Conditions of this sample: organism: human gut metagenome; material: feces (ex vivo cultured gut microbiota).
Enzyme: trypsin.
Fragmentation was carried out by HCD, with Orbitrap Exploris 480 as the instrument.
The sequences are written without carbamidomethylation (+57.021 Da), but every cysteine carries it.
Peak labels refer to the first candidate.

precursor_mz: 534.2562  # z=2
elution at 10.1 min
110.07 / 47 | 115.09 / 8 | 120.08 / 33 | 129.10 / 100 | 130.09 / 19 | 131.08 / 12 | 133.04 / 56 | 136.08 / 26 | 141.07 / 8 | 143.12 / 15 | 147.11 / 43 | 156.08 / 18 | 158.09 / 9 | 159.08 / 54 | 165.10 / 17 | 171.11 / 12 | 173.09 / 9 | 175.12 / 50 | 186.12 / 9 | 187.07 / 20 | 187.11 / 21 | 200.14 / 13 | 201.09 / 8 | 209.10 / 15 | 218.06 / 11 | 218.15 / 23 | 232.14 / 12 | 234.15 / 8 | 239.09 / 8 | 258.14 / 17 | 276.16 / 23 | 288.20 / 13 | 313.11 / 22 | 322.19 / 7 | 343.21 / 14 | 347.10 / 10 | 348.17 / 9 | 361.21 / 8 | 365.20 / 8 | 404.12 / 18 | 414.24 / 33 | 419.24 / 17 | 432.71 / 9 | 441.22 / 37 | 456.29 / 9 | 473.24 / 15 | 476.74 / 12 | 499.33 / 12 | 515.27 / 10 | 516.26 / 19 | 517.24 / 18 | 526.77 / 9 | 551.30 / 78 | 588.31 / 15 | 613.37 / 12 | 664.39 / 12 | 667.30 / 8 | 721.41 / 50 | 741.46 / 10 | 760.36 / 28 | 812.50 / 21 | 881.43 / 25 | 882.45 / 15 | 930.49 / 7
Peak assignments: 187.11 [y2 +PA], 343.21 [y3 +R], 414.24 [y4 +A], 551.30 [y5 +H], 276.16 [y5^2], 664.39 [y6 +I], 721.41 [y7 +G], 361.21 [y7^2], 881.43 [y8 +C], 441.22 [y8^2], 476.74 [y9^2 +A], 187.07 [b2 +DA], 347.10 [b3 +C], 404.12 [b4 +G], 432.71 [y8-NH3^2], 159.08 [a2], 322.19 [internal IHA], 110.07 [Imm-H], 133.04 [Imm-C(cam)]
Rank 1: DACGIHARPA - 99%
Precursor error: +0.0 ppm; Explained intensity: 41%; Measured neutral mass: 1066.498 Da; Cleavage: one end was not made by the enzyme